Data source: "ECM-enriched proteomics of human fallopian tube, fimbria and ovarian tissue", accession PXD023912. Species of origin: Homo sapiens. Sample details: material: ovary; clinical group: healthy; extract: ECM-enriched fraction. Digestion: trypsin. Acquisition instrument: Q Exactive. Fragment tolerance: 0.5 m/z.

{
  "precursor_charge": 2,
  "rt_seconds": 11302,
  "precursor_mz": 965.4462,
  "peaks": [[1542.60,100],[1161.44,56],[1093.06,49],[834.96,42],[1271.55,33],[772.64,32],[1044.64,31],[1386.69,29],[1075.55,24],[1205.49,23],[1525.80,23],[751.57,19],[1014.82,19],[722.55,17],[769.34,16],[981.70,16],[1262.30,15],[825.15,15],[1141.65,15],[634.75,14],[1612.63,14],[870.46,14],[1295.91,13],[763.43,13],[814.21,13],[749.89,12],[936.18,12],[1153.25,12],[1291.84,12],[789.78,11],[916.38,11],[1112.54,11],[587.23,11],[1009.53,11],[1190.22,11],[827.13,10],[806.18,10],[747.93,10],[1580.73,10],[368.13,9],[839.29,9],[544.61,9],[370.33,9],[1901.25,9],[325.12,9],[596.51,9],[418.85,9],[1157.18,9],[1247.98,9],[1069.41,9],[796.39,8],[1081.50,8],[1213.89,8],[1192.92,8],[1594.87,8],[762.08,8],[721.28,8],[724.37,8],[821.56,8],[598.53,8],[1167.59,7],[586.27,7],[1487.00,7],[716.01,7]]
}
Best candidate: IYDDDFFQNLDGVANAL (confidence 0.85)
Elemental formula: C87H124N20O30
Theoretical neutral mass: 1928.8792 Da
Matched intensity: 38%
Backbone bonds with an ion: 7 of 16
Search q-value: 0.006
From protein: Ubiquitin-like modifier-activating enzyme 1 (UBA1, P22314)
Organism: Homo sapiens
Specificity: one end was not made by the enzyme
Order taken from the database: I1-F6, G12-V13, A14-L17
Fragment ions: b13 1542.60, y11 1161.44, b10 1271.55, y8 772.64, b8 1044.64, b11 1386.69, b13-NH3 1525.80, y10 1014.82, b6 769.34, b9-NH3 1141.65, b7 916.38, y6 544.61, y4-H2O 370.33